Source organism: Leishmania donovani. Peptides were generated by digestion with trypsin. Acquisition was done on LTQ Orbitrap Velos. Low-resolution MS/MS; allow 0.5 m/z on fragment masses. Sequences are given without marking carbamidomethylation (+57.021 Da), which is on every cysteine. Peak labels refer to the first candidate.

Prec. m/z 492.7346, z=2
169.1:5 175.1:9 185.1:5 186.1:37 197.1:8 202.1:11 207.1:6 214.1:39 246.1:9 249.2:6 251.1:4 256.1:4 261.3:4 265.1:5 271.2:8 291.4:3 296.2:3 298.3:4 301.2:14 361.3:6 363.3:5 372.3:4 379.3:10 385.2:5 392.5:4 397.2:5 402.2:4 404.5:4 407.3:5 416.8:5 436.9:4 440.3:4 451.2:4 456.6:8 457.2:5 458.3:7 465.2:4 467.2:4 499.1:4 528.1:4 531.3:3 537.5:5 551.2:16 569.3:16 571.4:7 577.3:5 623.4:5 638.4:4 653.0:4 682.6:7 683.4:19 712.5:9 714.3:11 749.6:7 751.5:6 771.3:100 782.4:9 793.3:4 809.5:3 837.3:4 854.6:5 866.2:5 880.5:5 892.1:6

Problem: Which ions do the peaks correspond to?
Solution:
- y1, 175.1
- a2, 186.1
- b2-NH3, 197.1
- b2, 214.1
- b3, 271.2
- y3, 379.3
- y5, 551.2
- y6, 714.3
- y7, 771.3
- a8, 782.4
- b8-NH3, 793.3

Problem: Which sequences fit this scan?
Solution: NVGYGDGFR
Reliability: 99%

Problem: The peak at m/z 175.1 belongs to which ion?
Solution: m/z 175.1 is labelled y1, which refers to the last residue (R), charge 1+.